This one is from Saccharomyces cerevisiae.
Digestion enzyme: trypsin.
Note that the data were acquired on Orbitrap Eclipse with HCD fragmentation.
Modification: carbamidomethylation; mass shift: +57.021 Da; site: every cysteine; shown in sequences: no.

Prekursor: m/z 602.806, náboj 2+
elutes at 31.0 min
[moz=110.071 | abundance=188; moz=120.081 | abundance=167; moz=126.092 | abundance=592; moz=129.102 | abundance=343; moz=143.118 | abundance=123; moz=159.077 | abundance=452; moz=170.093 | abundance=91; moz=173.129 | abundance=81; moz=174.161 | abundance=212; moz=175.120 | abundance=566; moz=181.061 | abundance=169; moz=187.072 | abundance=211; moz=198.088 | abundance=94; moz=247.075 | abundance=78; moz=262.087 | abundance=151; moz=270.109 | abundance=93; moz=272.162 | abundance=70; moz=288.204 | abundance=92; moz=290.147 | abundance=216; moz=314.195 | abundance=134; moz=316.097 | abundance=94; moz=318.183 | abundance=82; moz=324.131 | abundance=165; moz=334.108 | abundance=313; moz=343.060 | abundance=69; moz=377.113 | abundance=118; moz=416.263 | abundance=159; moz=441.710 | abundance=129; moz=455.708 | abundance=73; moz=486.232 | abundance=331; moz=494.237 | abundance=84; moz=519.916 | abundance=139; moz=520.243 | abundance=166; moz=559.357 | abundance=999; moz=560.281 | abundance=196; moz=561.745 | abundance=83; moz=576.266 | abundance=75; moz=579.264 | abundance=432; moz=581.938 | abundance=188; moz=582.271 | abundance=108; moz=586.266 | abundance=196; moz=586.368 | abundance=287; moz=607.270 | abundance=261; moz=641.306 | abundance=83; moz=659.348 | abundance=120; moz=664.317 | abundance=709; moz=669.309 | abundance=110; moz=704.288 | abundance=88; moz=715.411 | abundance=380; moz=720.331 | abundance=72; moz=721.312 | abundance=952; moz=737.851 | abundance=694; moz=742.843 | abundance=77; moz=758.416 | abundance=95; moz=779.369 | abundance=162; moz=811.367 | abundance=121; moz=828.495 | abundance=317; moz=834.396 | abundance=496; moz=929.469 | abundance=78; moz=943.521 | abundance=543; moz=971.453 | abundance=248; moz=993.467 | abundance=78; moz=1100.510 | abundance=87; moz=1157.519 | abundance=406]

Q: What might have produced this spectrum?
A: NM(ox)DLEK(ac)QLR
Confidence: confident, 99%

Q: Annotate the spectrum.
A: [(126.092, "imm. K(ac)-NH3"), (143.118, "imm. K(ac)"), (175.120, "y1"), (198.088, "b2-CH4SO"), (262.087, "b2"), (288.204, "y2"), (377.113, "b3"), (416.263, "y3"), (586.368, "y4"), (715.411, "y5"), (828.495, "y6"), (943.521, "y7")]